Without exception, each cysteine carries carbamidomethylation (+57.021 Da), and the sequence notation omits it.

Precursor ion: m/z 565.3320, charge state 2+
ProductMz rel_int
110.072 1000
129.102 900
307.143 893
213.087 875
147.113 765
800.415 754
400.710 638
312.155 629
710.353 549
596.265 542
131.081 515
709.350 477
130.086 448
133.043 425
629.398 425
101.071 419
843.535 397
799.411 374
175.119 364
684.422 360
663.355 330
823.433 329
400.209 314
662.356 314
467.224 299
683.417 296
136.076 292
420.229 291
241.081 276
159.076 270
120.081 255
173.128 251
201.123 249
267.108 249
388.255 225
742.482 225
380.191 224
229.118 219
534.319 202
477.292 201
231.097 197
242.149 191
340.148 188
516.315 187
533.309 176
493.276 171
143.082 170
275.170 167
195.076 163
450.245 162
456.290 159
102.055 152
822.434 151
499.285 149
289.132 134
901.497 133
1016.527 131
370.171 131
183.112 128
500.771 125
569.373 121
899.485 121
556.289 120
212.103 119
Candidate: SAQTILQLQK
Conf.: confident
Also possible: n/a
Mods: none
Calculated monoisotopic mass: 1128.6503 Da
Explained intensity: 26%
Bonds covered: 8 of 9
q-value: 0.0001
Species: Mus musculus
Order not fixed by the main ion series: S1-A2
Annotation: {"Imm-Q": 101.07, "y1-H2O": 129.10, "y1-NH3": 130.09, "a2": 131.08, "y1": 147.11, "b2": 159.08, "y2": 275.17, "b4-H2O": 370.17, "y3": 388.26, "y8-H2O(2+)": 477.29, "y4-NH3": 499.29, "y4": 516.32, "y5": 629.40, "y6": 742.48, "y7": 843.54}

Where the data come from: The sample comes from Mus musculus. Digestion enzyme: trypsin.